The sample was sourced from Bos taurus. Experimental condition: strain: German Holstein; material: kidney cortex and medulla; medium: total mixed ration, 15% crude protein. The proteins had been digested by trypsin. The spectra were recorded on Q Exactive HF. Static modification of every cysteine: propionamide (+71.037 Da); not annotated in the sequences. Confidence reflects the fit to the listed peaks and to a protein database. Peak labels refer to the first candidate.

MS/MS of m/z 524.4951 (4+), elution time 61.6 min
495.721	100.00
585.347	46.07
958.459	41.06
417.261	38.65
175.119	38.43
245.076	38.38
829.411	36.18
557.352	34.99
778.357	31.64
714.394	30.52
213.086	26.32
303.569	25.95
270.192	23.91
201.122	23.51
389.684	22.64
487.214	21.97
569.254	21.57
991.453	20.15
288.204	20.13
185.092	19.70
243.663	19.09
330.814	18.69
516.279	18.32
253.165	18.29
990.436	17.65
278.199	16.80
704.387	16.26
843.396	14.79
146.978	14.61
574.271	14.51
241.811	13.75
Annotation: y7 (778.36), y7++ (389.68), y9 +PD (990.44), y9++ (495.72), y9+++ (330.81), y10++ +F (569.25), y17++ (991.45), b2 +LR (270.19), b3 +F (417.26), b5 +PA (585.35), b6 +E (714.39), b7 +D (829.41), b8 +E (958.46), y9-NH3++ (487.21), b2-NH3 (253.17), a5 (557.35), int PD-CO (185.09), int LS (201.12), int PD (213.09), int ED (245.08)
Top candidate: LRFPAEDEFPDLSGHNNH
Reliability: 99%
Calculated mass: 2093.9555 Da | Error: -2.0 ppm | Explained intensity: 75% | Backbone bonds with an ion: 9 of 17 | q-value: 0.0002 | Protein match: Creatine kinase B-type (CKB, Q5EA61) | Residues: 12-29 | Taxon: Bos taurus | Precursor neutral mass: 2093.951 Da